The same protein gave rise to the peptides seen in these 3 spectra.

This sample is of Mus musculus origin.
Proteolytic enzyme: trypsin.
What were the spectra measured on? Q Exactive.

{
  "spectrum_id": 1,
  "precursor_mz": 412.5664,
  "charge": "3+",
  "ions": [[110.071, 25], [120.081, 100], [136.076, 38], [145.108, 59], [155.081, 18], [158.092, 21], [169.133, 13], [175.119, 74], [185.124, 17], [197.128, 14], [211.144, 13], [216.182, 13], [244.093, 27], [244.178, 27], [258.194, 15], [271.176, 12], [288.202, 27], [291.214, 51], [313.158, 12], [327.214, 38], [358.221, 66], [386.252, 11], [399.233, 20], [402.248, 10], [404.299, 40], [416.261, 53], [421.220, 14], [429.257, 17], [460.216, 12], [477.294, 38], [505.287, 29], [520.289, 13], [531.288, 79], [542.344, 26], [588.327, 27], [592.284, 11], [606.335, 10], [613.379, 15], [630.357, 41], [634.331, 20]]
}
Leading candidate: [iTRAQ4plex]-VNFTVDQIR
Reliability: near certain
Alternative assignments: none in contention
Assignments:
- F immonium, 120.081
- y4, 531.288
- y1, 175.119
- b2, 358.221
- whole tag, 145.108
- y3, 416.261
- y5, 630.357
- a3, 477.294
- b3, 505.287
- internal DQ, 244.093
- b1, 244.178
- y2, 288.202
- b4-H2O, 588.327
- y1-NH3, 158.092
- y3-NH3, 399.233
- a1, 216.182
- y2-NH3, 271.176
- b4, 606.335

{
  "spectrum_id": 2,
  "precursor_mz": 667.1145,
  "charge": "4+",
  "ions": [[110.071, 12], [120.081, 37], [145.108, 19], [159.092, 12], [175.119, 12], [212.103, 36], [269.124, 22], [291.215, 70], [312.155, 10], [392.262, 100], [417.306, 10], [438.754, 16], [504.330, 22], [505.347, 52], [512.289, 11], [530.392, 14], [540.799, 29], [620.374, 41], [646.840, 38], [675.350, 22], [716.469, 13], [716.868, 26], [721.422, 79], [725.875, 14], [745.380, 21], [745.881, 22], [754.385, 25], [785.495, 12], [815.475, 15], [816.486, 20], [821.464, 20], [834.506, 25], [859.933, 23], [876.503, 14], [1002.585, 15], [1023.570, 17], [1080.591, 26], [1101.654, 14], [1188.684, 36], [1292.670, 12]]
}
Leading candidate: [iTRAQ4plex]-K[iTRAQ4plex]IWC[Carbamidomethyl]FGPDGTGPNILTDITK[iTRAQ4plex]
Reliability: near certain
Alternative assignments: none in contention
Assignments:
- y2, 392.262
- y5, 721.422
- y1, 291.215
- y3, 505.347
- y4, 620.374
- b8²⁺, 646.840
- F immonium, 120.081
- internal PN, 212.103
- b6²⁺, 540.799
- b10-H2O²⁺, 716.868
- b6, 1080.591
- b11²⁺, 754.385
- y6, 834.506
- b13²⁺, 859.933
- b9²⁺, 675.350
- b11-H2O²⁺ M+1, 745.881
- internal GPN, 269.124
- b11-H2O²⁺, 745.380
- whole tag, 145.108
- b5, 1023.570
- b4²⁺, 438.754
- b2, 530.392
- b10²⁺, 725.875
- b4, 876.503
- b3, 716.469
- W immonium, 159.092
- b8, 1292.670
- b5²⁺, 512.289
- b1, 417.306

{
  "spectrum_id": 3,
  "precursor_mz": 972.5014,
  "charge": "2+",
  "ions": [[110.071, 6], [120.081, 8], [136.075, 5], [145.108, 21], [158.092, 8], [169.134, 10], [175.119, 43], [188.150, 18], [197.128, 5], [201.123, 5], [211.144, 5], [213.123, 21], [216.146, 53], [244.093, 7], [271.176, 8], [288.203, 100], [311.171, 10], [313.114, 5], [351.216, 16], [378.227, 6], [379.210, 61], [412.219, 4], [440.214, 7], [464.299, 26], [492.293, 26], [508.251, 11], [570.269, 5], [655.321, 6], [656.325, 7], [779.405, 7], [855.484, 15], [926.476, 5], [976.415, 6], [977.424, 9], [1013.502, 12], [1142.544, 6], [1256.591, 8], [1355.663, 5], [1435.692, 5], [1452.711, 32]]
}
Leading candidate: [iTRAQ4plex]-AYLPVNESFGFTADLR
Reliability: near certain
Alternative assignments: none in contention
Assignments:
- y2, 288.203
- b2, 379.210
- b1, 216.146
- y1, 175.119
- y13, 1452.711
- b3, 492.293
- a3, 464.299
- whole tag, 145.108
- a1, 188.150
- a2, 351.216
- y9, 1013.502
- internal PV-CO, 169.134
- internal PVN, 311.171
- y2-NH3, 271.176
- F immonium, 120.081
- y1-NH3, 158.092
- y11, 1256.591
- y7, 779.405
- internal PVNE, 440.214
- internal NE, 244.093
- y10, 1142.544
- y13-NH3, 1435.692
- internal PV, 197.128
- Y immonium, 136.075
- y8, 926.476
- y12, 1355.663
- internal LP, 211.144

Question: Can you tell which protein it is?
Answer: Elongation factor 2 (Eef2, P58252).

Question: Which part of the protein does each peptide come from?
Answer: VNFTVDQIR (2-10), KIWCFGPDGTGPNILTDITK (648-667), AYLPVNESFGFTADLR (786-801).

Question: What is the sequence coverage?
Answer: They cover 45 of 858 residues (5%).